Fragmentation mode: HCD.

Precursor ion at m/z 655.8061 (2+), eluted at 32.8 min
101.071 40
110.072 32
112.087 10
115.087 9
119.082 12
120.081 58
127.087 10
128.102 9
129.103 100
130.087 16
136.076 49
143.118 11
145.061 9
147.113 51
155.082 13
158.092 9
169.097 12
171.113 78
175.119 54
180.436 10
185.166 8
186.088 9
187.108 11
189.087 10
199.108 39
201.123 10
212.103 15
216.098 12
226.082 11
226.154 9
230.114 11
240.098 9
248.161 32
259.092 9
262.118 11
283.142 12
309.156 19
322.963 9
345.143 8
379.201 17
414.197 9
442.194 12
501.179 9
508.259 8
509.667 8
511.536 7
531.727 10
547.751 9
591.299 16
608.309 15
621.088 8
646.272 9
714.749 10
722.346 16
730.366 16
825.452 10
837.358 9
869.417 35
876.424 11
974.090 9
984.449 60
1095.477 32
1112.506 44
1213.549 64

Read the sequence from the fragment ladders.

From precursor m/z 655.8061 and charge 2+, the neutral mass comes to 1309.598 Da.

The y ions, taken from the C-terminus, build up from water plus a proton (19.018):
y1 147.113: +128.095 = K
y2 248.161: +101.048 = T
y3 379.201: +131.040 = M
y5 608.309: +229.108 = a gap that could be Q + T
y6 722.346: +114.037 = N
y7 869.417: +147.071 = F
y8 984.449: +115.032 = D
y9 1112.506: +128.057 = Q
y10 1213.549: +101.043 = T
The gap from the last y ion to the whole peptide (MH+) is 97.06, which corresponds to P

Stepping through the b ions from the N-terminus, beginning from a proton (1.007):
b2 199.108: +198.101 = a gap that could be P + T
b4 442.194: +243.086 = a gap that could be D + Q, or E + N, or G + W

That gives PTQDFN{229.108}MTK; these steps do not settle the rest.

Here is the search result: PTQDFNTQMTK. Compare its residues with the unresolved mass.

229.108 Da is TQ, whose residues add up to 229.106.
Whole peptide: calculated 1309.597 Da, measured 1309.598.

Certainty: 0.99
Interpreted peaks: 101.071: imm Q, 120.081: imm F, 129.103: y1-H2O, 130.087: y1-NH3, 147.113: y1, 171.113: a2, 199.108: b2, 212.103: internal-TQ-H2O, 216.098: internal-NT, 230.114: internal-TQ, 248.161: y2, 262.118: internal-FN, 309.156: b3-H2O, 345.143: internal-TQD, 379.201: y3, 414.197: a4, 442.194: b4, 547.751: y9-H2O++, 608.309: y5, 722.346: y6, 869.417: y7, 984.449: y8, 1095.477: y9-NH3, 1112.506: y9, 1213.549: y10